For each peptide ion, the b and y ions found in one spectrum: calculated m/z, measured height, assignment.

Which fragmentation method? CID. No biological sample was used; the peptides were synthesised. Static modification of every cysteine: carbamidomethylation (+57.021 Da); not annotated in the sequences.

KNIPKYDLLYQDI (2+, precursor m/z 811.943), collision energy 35
243.145   145 = b2
247.129   60 = y2
356.229   1645 = b3
375.187   581 = y3
430.237   7 = b7++
453.282   180 = b4
538.251   1089 = y4
543.321   147 = b9++
581.377   649 = b5
624.853   611 = b10++
634.332   563 = y10++
651.335   384 = y5
688.882   2788 = b11++
690.874   139 = y11++
744.440   785 = b6
746.396   9999 = b12++
747.896   652 = y12++
764.419   756 = y6
859.467   1523 = b7
879.446   225 = y7
972.551   1494 = b8
1042.509   434 = y8
1085.635   4443 = b9
1170.604   293 = y9
1248.699   2995 = b10
1267.657   4250 = y10
1376.757   137 = b11
1380.741   431 = y11
1491.784   19 = b12
1494.784   884 = y12

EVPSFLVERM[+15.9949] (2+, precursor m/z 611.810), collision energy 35
229.118   164 = b2
322.154   239 = y2
326.171   6 = b3
332.178   39 = y5++
405.713   11 = y6++
413.203   15 = b4
449.229   3 = y7++
451.197   987 = y3
497.755   9999 = y8++
529.287   52 = b9++
547.289   33 = y9++
550.265   961 = y4
560.271   99 = b5
663.349   670 = y5
673.356   211 = b6
772.424   174 = b7
810.418   160 = y6
897.450   71 = y7
901.467   90 = b8
994.503   776 = y8
1057.568   234 = b9

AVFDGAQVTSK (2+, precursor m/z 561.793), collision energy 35
171.113   896 = b2
234.145   781 = y2
317.182   108 = y6++
318.181   703 = b3
335.193   1876 = y3
403.206   10 = y8++
433.208   1171 = b4
434.261   1286 = y4
476.740   9999 = y9++
490.230   274 = b5
526.275   388 = y10++
633.357   618 = y6
689.325   737 = b7
690.378   2488 = y7
788.394   1271 = b8
805.405   2531 = y8
889.441   1218 = b9
952.473   5776 = y9
976.473   209 = b10
1051.542   6 = y10